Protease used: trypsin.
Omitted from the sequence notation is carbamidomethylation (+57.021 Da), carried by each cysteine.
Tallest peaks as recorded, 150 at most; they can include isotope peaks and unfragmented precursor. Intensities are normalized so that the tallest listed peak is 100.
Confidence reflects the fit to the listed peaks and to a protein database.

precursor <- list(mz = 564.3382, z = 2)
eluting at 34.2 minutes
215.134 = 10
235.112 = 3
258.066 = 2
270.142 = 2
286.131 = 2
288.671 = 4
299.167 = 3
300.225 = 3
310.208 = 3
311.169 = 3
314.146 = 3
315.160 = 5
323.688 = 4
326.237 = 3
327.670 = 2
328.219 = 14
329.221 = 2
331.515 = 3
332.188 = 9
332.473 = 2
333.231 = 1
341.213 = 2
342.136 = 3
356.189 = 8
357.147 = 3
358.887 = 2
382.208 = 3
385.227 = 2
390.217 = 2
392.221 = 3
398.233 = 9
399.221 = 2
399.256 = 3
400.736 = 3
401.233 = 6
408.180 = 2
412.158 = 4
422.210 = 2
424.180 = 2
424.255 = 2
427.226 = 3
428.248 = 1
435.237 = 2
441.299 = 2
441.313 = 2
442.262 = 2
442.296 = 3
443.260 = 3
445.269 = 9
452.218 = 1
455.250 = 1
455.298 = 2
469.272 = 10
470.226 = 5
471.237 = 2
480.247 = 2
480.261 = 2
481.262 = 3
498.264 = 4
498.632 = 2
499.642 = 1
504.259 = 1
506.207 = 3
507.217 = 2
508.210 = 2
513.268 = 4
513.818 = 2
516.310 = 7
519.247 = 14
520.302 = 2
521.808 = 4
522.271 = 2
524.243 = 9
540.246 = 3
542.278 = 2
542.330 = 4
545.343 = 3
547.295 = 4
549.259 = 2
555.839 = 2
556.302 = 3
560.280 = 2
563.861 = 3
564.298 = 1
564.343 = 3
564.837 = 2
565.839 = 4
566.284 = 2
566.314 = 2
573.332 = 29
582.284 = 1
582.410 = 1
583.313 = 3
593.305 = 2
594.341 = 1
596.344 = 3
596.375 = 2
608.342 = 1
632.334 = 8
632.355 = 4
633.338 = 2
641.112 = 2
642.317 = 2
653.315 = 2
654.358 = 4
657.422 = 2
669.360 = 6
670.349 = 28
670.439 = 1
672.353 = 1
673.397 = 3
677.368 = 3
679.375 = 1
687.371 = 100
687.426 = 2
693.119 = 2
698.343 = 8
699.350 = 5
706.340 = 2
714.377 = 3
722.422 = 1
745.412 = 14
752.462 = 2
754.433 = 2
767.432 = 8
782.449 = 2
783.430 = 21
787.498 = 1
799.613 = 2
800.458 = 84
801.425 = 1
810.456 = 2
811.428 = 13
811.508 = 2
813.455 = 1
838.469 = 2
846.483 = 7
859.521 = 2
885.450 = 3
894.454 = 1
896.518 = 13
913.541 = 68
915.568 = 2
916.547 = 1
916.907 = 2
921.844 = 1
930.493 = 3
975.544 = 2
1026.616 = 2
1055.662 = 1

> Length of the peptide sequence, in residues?
Its length is 11 residues.

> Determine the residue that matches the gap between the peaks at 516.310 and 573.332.
Measured gap 57.022 versus residue mass 57.021: a match to glycine (G).

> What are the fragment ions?
215.134 [b2+]; 299.167 [internal ALN]; 300.225 [a3+]; 310.208 [b3-H2O+]; 315.160 [y3-NH3+]; 328.219 [b3+]; 329.221 [b3+ M+1]; 332.188 [y3+]; 341.213 [internal LIN]; 356.189 [internal INGA]; 392.221 [y8-NH3++]; 398.233 [internal LING]; 400.736 [y8++]; 428.248 [y4-NH3+]; 441.299 [b4+]; 445.269 [y4+]; 513.818 [y10++]; 516.310 [y5+]; 555.839 [parent-NH3++]; 556.302 [y6-NH3+]; 573.332 [y6+]; 670.349 [y7-NH3+]; 687.371 [y7+]; 783.430 [y8-NH3+]; 800.458 [y8+]; 896.518 [y9-NH3+]; 913.541 [y9+]; 1026.616 [y10+]

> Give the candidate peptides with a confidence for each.
TILINGALNAK
Assignment confidence: 99%
Not ruled out: none close

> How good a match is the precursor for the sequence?
With a calculated m/z of 564.3428, the error comes to -8.1 ppm.

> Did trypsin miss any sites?
None.